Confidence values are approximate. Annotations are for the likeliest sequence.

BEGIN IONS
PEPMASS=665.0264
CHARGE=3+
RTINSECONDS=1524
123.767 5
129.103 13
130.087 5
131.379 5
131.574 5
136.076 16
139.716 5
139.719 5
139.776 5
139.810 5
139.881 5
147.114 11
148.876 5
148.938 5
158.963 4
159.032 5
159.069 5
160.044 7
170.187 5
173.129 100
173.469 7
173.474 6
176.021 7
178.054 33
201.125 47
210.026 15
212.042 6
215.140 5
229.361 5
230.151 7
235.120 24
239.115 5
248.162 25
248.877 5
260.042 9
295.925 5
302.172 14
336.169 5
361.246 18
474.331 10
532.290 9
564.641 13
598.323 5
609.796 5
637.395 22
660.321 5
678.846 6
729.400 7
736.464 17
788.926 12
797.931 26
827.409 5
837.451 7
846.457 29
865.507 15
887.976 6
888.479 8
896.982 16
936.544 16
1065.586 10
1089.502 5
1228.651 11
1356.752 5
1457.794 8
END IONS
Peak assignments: {"y1 +K": 147.114, "y2 +T": 248.162, "y3 +L": 361.246, "y4 +I": 474.331, "y5 +Y": 637.395, "y6 +V": 736.464, "y7 +E": 865.507, "y8 +A": 936.544, "y9 +E": 1065.586, "y10 +Y": 1228.651, "y11 +K": 1356.752, "y12 +T": 1457.794, "y12++": 729.400, "y13++ +H": 797.931, "y14++ +P": 846.457, "y14+++": 564.641, "y15++ +T": 896.982, "y15+++": 598.323, "b2 +SI": 201.125, "b3 +T": 302.172, "b12++": 678.846, "y1-H2O": 129.103, "y1-NH3": 130.087, "y2-H2O": 230.151, "y13-H2O++": 788.926, "y14-H2O++": 837.451, "y15-H2O++": 887.976, "a2": 173.129, "IT internal": 215.140, "PH internal": 235.120, "HT internal": 239.115, "TPH internal": 336.169, "Imm-Y": 136.076, "y15-H2O++ M+1": 888.479}
Proposed sequence: SITPHTKYEAEVYILTK
Confidence in the match: confident, 99%
Competing matches: -
Bond coverage: 15 of 16
Peptide ends: one end was not made by the enzyme
Residues the ladder does not order: S1-I2

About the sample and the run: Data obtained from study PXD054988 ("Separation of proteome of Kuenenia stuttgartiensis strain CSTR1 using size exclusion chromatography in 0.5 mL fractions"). Source species: Candidatus Kuenenia stuttgartensis. Conditions of this sample: run type: fraction series; strain: CSTR1; material: cell extract; extract: size exclusion fraction F18 (0.5 mL); fraction: F18. Digest: trypsin. The mass spectrometer used was Orbitrap Fusion, with HCD as the fragmentation method.